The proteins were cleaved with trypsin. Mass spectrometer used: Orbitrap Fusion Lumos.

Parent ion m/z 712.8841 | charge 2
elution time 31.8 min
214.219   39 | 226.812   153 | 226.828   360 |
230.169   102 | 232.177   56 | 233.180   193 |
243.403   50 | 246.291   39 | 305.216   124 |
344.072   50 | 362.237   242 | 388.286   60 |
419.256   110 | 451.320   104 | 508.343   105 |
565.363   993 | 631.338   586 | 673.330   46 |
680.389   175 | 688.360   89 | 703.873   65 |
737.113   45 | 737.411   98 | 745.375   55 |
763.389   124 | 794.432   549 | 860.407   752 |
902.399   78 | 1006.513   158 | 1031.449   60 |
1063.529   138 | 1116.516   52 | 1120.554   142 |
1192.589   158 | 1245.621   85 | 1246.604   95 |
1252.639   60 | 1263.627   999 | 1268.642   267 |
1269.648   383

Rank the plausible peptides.
[TMTpro]-GGPDGGN[Deamidated]GGK[TMTpro] (0.99)

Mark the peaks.
565.363: y_3 | 860.407: b_7 | 631.338: b_4 | 794.432: y_6 | 362.237: b_1 | 680.389: y_4 | 1006.513: y_8 | 1063.529: y_9 | 305.216: whole tag | 419.256: b_2 | 508.343: y_2 | 451.320: y_1 | 737.411: y_5 | 688.360: b_5 | 703.873: p-H2O++ | 745.375: b_6

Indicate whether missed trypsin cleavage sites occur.
No missed cleavages.